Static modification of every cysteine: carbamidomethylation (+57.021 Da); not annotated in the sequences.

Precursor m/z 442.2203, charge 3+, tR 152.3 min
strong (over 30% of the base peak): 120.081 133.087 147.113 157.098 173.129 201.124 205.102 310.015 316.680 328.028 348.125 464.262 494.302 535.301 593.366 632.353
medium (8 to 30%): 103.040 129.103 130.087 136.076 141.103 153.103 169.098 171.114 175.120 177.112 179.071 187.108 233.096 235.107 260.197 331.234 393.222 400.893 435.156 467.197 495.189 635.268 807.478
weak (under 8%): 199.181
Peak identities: {"120.081": "immonium F", "175.120": "y(1)", "205.102": "a(2)", "233.096": "b(2)", "316.680": "y(6) 2+", "348.125": "b(3)", "393.222": "y(3)", "464.262": "y(4)", "467.197": "a(4)", "495.189": "b(4)", "535.301": "y(5)", "632.353": "y(6)"}
Peptide matches:
- TMDFPTPAAAFR, almost certain
Modifications: none
Calculated monoisotopic mass: 1323.6282 Da
Error: +8.2 ppm
Intensity explained: 41%
Backbone bonds with an ion: 8 of 11
Protein match: NFU1 iron-sulfur cluster scaffold homolog, mitochondrial (NFU1, Q9UMS0)
Residues: 85-96
Order taken from the database: T1-M2, P5-T6, A10-F11

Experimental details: Sampled organism(s): Homo sapiens. Sample conditions: material: colorectal tissue, microdissected cells (FFPE); clinical group: adenoma. Cleaved with trypsin. Which fragmentation method? HCD.